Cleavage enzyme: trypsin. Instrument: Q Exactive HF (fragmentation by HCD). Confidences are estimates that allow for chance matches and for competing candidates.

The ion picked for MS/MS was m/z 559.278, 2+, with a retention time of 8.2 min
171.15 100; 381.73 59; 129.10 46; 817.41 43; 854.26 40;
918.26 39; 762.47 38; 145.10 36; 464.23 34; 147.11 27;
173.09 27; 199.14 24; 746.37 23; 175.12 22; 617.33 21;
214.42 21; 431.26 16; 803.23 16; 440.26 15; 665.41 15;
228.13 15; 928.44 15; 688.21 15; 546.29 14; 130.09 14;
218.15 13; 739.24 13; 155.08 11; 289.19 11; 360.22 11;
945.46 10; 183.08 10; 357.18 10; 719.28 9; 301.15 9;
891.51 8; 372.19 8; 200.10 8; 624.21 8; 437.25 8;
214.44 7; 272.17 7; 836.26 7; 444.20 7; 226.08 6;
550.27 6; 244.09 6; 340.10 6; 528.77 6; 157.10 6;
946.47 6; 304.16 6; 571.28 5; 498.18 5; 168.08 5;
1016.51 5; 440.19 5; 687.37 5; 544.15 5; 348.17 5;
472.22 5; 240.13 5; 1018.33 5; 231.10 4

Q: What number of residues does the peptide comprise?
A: 12 residues.

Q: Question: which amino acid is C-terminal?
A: It is lysine (K).

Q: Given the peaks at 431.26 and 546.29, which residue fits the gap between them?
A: The spacing of 115.03 matches aspartate (D), whose residue mass is 115.03.

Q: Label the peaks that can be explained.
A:
* 129.10 = y1-H2O
* 130.09 = y1-NH3
* 145.10 = a2
* 147.11 = y1
* 155.08 = b2-H2O
* 173.09 = b2
* 218.15 = y2
* 289.19 = y3
* 301.15 = b3
* 360.22 = y4
* 372.19 = b4
* 431.26 = y5
* 464.23 = y10-H2O 2+
* 546.29 = y6
* 550.27 = prec-H2O 2+
* 617.33 = y7
* 746.37 = y8
* 817.41 = y9
* 928.44 = y10-NH3
* 945.46 = y10
* 1016.51 = y11

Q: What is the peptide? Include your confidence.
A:
  TAQAEADAAAAK (confidence 99%)

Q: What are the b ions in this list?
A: b2, b3 and b4.

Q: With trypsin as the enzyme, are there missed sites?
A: No missed sites.